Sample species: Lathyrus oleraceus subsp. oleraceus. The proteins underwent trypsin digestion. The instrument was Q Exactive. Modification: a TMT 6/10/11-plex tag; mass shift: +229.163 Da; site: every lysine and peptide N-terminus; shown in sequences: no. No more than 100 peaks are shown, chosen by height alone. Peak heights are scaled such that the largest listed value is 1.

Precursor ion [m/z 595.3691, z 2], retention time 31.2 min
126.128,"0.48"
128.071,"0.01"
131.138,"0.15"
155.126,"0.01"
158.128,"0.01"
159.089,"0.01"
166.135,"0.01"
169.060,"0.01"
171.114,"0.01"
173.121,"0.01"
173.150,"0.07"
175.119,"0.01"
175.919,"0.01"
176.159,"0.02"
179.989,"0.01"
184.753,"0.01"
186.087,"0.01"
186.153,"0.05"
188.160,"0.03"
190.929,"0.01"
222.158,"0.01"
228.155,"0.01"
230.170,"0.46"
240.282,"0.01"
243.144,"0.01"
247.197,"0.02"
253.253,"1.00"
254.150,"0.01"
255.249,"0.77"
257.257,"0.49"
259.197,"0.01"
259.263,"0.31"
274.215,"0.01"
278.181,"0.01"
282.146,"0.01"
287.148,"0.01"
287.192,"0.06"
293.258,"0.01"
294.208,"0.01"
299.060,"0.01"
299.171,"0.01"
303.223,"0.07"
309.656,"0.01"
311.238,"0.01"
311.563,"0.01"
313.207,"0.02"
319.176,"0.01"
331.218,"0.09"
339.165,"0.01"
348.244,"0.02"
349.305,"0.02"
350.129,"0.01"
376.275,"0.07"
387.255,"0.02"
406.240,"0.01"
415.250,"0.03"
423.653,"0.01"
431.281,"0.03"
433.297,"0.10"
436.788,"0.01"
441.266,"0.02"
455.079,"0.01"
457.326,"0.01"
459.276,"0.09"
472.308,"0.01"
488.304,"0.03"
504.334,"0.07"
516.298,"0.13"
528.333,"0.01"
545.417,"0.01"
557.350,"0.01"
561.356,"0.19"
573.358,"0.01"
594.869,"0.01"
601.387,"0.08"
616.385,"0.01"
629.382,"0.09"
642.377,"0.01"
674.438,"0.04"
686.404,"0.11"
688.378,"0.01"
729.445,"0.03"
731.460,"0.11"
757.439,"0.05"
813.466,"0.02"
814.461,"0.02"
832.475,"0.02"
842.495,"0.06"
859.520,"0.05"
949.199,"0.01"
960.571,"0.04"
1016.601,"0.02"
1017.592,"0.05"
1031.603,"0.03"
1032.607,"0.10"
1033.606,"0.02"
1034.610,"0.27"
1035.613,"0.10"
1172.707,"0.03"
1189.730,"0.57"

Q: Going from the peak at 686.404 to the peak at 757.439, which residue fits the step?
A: The step is 71.035; alanine (A) has residue mass 71.037 and matches it.

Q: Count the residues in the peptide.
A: 8 residues long.

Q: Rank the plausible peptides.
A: TQGLGAGK
Probability correct: 0.99

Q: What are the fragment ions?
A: 126.128 -> tag reporter, 131.138 -> tag reporter, 186.087 -> internal GAG, 230.170 -> cleaved tag, 299.171 -> internal QGL, 303.223 -> a1, 331.218 -> b1, 376.275 -> y1, 431.281 -> a2, 433.297 -> y2, 441.266 -> b2-H2O, 459.276 -> b2, 488.304 -> a3, 504.334 -> y3, 516.298 -> b3, 561.356 -> y4, 601.387 -> a4, 629.382 -> b4, 674.438 -> y5, 686.404 -> b5, 729.445 -> a6, 731.460 -> y6, 757.439 -> b6, 814.461 -> b7, 842.495 -> y7-NH3, 859.520 -> y7, 1189.730 -> precursor

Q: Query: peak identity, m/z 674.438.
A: The signal at m/z 674.438 corresponds to y5, namely the last 5 residues (LGAGK), charge 1+.